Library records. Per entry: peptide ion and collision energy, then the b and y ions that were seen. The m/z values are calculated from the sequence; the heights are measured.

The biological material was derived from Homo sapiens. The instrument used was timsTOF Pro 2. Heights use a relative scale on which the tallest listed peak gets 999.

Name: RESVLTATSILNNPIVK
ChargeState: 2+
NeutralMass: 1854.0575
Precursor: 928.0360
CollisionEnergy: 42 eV
mzs: [456.318,472.251,585.336,684.404,797.488,910.572,945.500,997.604,1058.584,1171.668,1399.754,1609.891]
intensities: [999,724,977,582,736,241,845,516,494,538,845,209]
ion: ["y4","b4","b5","y6","y7","y8","b9","y9","b10","b11","b13","b15"]

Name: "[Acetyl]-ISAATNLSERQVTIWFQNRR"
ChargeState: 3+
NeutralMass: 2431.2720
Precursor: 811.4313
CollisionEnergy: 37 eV
mzs: [607.312,707.370,720.390,816.940,860.456,916.998,929.457,974.019,1024.543,1051.537,1060.061,1095.580]
intensities: [725,470,377,539,436,455,362,407,999,362,793,641]
ion: ["b11 2+","b13 2+","y5","y12 2+","y13 2+","y14 2+","b9","y15 2+","y16 2+","b18 2+","y17 2+","y18 2+"]

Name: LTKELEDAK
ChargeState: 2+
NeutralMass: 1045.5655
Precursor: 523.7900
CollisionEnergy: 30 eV
mzs: [218.150,333.177,462.219,472.277,575.304,585.361,704.346,714.403,829.430,832.441,900.467,933.489]
intensities: [419,600,391,467,725,181,540,121,302,999,359,286]
ion: ["y2","y3","y4","b4","y5","b5","y6","b6","b7","y7","b8","y8"]